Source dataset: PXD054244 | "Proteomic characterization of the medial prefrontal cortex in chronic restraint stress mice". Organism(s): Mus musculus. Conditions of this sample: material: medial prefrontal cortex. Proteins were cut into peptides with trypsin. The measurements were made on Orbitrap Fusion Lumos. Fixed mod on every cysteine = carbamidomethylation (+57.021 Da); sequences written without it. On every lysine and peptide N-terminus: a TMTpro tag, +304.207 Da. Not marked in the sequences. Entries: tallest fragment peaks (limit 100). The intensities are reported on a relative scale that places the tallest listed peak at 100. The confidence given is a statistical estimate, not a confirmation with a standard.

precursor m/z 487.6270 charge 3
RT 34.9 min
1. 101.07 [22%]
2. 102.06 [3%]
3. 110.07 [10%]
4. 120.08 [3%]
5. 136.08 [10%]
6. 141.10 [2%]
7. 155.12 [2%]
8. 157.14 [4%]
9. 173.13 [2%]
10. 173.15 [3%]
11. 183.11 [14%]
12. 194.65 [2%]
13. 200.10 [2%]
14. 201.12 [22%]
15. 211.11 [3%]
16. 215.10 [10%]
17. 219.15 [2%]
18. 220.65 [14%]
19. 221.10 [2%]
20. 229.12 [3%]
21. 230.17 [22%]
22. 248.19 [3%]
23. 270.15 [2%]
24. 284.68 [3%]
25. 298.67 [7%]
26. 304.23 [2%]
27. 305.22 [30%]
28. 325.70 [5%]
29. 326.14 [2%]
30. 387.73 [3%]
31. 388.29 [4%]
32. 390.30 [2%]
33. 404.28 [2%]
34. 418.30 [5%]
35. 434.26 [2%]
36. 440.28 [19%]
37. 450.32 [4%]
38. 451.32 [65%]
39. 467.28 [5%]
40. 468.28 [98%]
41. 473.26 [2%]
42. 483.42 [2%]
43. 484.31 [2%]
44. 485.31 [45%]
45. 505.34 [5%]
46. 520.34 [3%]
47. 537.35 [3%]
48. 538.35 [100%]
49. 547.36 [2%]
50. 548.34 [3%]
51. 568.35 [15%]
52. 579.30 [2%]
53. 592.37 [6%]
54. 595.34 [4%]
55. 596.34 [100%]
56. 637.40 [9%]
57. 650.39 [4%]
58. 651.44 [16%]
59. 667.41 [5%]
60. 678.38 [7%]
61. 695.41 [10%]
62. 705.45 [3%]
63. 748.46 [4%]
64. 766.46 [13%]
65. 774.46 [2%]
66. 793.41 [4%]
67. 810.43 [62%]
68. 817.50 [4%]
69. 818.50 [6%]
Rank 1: YQVDLSK (almost certain, 99%)
Chemical formula: C54[13C]14H111N11[15N]4O19; Theoretical neutral mass: 1459.8532 Da; Error: +4.1 ppm; Share of listed intensity explained: 73%; Cleavages seen: 6 of 6; Source protein: Sodium/potassium-transporting ATPase subunit alpha-2 (Atp1a2, Q6PIE5); Residues: 53-59; Taxon: Mus musculus; Residues the ladder does not order: none
Assigned peaks: 101.07 -> Imm-Q, 136.08 -> Imm-Y, 173.13 -> internal-LS-CO, 183.11 -> internal-LS-H2O, 201.12 -> internal-LS, 215.10 -> internal-VD, 229.12 -> internal-DL, 305.22 -> cleaved tag, 440.28 -> a(1), 451.32 -> y(1), 468.28 -> b(1), 520.34 -> y(2)-H2O, 538.35 -> y(2), 568.35 -> a(2), 596.34 -> b(2), 651.44 -> y(3), 667.41 -> a(3), 678.38 -> b(3)-NH3, 695.41 -> b(3), 766.46 -> y(4), 793.41 -> b(4)-NH3, 810.43 -> b(4)